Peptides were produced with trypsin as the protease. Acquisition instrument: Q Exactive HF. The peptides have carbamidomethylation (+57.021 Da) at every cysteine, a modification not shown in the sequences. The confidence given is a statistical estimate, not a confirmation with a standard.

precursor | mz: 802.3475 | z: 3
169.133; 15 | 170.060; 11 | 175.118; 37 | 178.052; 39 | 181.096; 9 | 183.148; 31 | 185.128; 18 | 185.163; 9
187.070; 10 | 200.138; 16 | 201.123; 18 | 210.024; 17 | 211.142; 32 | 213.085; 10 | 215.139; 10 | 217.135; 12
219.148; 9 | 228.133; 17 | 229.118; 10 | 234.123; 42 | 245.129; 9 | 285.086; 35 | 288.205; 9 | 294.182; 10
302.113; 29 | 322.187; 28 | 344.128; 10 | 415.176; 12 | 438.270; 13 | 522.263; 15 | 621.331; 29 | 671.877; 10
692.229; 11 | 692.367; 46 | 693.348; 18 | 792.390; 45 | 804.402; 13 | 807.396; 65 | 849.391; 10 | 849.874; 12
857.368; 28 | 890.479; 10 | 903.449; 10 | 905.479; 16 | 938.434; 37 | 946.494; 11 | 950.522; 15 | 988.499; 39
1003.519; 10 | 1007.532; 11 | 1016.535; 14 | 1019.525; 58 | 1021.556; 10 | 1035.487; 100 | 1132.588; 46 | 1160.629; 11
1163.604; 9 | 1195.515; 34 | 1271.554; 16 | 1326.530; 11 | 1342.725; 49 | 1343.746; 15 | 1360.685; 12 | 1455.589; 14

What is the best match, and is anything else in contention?
WDYEDLKEMCPMDAVAEFR (99%)

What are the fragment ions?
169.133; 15 [n/a] | 170.060; 11 [n/a] | 175.118; 37 [y1] | 178.052; 39 [n/a] | 181.096; 9 [n/a] | 183.148; 31 [n/a] | 185.128; 18 [n/a] | 185.163; 9 [n/a]
187.070; 10 [n/a] | 200.138; 16 [n/a] | 201.123; 18 [n/a] | 210.024; 17 [n/a] | 211.142; 32 [n/a] | 213.085; 10 [n/a] | 215.139; 10 [n/a] | 217.135; 12 [n/a]
219.148; 9 [n/a] | 228.133; 17 [n/a] | 229.118; 10 [n/a] | 234.123; 42 [n/a] | 245.129; 9 [n/a] | 285.086; 35 [n/a] | 288.205; 9 [n/a] | 294.182; 10 [n/a]
302.113; 29 [b2] | 322.187; 28 [y2] | 344.128; 10 [internal PMD] | 415.176; 12 [n/a] | 438.270; 13 [n/a] | 522.263; 15 [y4] | 621.331; 29 [y5] | 671.877; 10 [n/a]
692.229; 11 [n/a] | 692.367; 46 [y6] | 693.348; 18 [n/a] | 792.390; 45 [n/a] | 804.402; 13 [n/a] | 807.396; 65 [y7] | 849.391; 10 [n/a] | 849.874; 12 [n/a]
857.368; 28 [n/a] | 890.479; 10 [n/a] | 903.449; 10 [n/a] | 905.479; 16 [n/a] | 938.434; 37 [y8] | 946.494; 11 [n/a] | 950.522; 15 [n/a] | 988.499; 39 [n/a]
1003.519; 10 [n/a] | 1007.532; 11 [n/a] | 1016.535; 14 [n/a] | 1019.525; 58 [n/a] | 1021.556; 10 [n/a] | 1035.487; 100 [y9] | 1132.588; 46 [n/a] | 1160.629; 11 [n/a]
1163.604; 9 [n/a] | 1195.515; 34 [y10] | 1271.554; 16 [n/a] | 1326.530; 11 [n/a] | 1342.725; 49 [n/a] | 1343.746; 15 [n/a] | 1360.685; 12 [n/a] | 1455.589; 14 [y12]

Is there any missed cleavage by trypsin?
Missed sites: 1, after K7.

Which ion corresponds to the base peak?
The peak at m/z 1035.487 is y9: the last 9 residues (PMDAVAEFR), charge 1+.

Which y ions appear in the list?
y1, y2, y4, y5, y6, y7, y8, y9, y10 and y12.